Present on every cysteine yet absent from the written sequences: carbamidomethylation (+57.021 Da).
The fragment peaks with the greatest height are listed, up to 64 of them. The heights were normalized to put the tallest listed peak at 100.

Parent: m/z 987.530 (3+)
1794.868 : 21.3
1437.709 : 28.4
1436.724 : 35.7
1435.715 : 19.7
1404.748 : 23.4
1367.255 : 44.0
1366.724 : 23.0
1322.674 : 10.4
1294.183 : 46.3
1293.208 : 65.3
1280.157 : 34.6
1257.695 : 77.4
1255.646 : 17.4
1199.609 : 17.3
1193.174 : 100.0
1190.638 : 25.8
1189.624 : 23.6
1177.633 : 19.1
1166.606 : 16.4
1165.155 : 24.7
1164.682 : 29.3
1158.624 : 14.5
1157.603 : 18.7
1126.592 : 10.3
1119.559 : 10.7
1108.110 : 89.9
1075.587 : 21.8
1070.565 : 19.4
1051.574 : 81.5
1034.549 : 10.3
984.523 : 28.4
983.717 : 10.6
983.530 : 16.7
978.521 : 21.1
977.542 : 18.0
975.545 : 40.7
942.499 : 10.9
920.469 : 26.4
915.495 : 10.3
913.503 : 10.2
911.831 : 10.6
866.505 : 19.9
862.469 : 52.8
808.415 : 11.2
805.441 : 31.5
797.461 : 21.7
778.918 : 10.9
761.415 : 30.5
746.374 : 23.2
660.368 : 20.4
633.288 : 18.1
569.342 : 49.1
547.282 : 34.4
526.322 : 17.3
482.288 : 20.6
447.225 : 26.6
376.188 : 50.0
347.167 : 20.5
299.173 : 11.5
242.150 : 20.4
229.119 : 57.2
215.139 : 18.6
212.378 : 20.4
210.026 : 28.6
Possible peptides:
  DLFAEGLLEFLRPAVQQLDSHVHAVR, 0.99
Calculated mass: 2959.5668 Da | Explained intensity: 48% | Backbone bonds with an ion: 13 of 25 | Order taken from the database: D1-L2, E9-F10, L11-R12, P13-L18, S20-H21, H23-R26
Peak annotations: 229.119: b2, 242.150: int. QL, 299.173: int. AVQ, 376.188: b3, 447.225: b4, 482.288: y4, 633.288: b6, 746.374: b7, 778.918: y14++, 805.441: y7, 862.469: y23+++, 913.503: y16++, 920.469: y8, 978.521: y17-NH3++, 1051.574: y18++, 1108.110: y19++, 1190.638: b21++, 1193.174: y21++, 1257.695: y22++, 1293.208: y23++, 1366.724: y24++, 1404.748: b12

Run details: The biological source of the sample is Homo sapiens. The sample: material: lung tissue; clinical group: lung adenocarcinoma tumor; method: nanoLC-MS/MS, Q Exactive Plus, data-dependent, label-free. Enzyme: trypsin. Frag. method: HCD.